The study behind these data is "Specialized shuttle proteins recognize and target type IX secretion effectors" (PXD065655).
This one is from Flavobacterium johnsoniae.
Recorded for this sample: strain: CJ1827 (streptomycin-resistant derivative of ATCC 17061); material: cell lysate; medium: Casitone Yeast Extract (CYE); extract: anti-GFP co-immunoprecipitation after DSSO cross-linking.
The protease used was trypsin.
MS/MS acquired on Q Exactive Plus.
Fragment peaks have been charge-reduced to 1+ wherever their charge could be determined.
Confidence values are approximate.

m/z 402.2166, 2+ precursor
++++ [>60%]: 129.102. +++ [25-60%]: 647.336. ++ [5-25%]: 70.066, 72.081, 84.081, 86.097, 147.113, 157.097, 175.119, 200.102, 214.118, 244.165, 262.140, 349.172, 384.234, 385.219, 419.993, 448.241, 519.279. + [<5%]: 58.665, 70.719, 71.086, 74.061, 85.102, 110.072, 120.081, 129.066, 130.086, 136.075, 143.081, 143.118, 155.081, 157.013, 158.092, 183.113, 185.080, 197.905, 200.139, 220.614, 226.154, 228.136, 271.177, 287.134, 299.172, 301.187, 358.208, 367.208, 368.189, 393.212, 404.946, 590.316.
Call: GVGAAVSDK
Conf.: confident
Mods: none | Molecular formula: C33H58N10O13 | Precursor mass error: +0.2 ppm | Share of listed intensity explained: 65% | Organism: Flavobacterium johnsoniae | Precursor neutral mass: 802.419 Da
Assigned peaks: [(147.113, "y(1)"), (262.140, "y(2)"), (349.172, "y(3)"), (448.241, "y(4)"), (519.279, "y(5)"), (590.316, "y(6)"), (647.336, "y(7)"), (157.097, "b(2)"), (214.118, "b(3)"), (130.086, "y(1)-NH3"), (129.102, "a(2)"), (393.212, "parent-H2O²⁺"), (129.066, "internal GA"), (143.081, "internal AA"), (200.102, "internal GAA"), (228.136, "internal VGA"), (299.172, "internal VGAA"), (72.081, "immonium V"), (84.081, "immonium K-NH3")]